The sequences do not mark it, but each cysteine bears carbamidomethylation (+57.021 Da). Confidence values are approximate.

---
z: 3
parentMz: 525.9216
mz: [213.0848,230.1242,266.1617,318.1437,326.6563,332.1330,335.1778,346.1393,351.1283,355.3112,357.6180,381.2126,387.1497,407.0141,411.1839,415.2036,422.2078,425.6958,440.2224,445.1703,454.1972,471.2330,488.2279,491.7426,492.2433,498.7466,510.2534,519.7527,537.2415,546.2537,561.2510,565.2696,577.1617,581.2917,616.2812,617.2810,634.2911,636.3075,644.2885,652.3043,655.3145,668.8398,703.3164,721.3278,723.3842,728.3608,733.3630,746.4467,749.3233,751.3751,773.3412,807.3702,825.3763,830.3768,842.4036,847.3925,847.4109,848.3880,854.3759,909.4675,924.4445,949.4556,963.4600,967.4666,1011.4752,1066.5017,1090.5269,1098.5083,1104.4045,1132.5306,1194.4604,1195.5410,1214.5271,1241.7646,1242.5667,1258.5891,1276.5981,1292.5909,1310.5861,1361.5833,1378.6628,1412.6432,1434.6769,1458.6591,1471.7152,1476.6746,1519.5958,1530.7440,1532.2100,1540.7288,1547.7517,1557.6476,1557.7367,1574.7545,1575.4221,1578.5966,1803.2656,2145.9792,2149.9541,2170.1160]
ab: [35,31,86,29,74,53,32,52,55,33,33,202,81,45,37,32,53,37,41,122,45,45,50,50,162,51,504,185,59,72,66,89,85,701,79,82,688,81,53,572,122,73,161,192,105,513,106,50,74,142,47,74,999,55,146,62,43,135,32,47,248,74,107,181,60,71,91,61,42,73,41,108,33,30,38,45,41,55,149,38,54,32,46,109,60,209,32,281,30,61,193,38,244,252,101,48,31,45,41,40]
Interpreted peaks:
- 381.21: y3 +FSK
- 510.25: y4 +E
- 581.29: y5 +A
- 728.36: y6 +F
- 825.38: y7 +N(-17.03)
- 924.44: y8 +V
- 1011.48: y9 +S
- 1098.51: y10 +S
- 1310.59: y12 +PD
- 266.16: b2 +KH
- 565.27: b5 +PDS
- 652.30: b6 +S
- 326.66: b6++
- 751.38: b7 +V
- 848.39: b8 +N(-17.03)
- 1066.50: b10 +FA
- 1195.54: b11 +E
- 492.24: y4-H2O
- 807.37: y7-H2O
- 634.29: b6-H2O
- 318.14: b6-NH3++
- 733.36: b7-H2O
- 830.38: b8-H2O
- 213.08: internal PD
- 387.15: internal PDSS
- 445.17: internal N(-17.03)FAE
Peptide candidates:
* KHPDSSVN(-17.03)FAEFSK (confidence 75%)
Measured neutral mass: 1574.743 Da

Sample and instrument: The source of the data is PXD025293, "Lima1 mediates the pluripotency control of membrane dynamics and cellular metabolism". In terms of species, the sample is from Mus musculus. Recorded for this sample: treatment: proximity-dependent biotinylation of Lima1 interactors; extract: anti-biotin antibody enrichment of biotinylated peptides. Protease used: trypsin. Source instrument: timsTOF Pro. Fragment m/z values are singly charged equivalents where a charge could be assigned, and as recorded otherwise.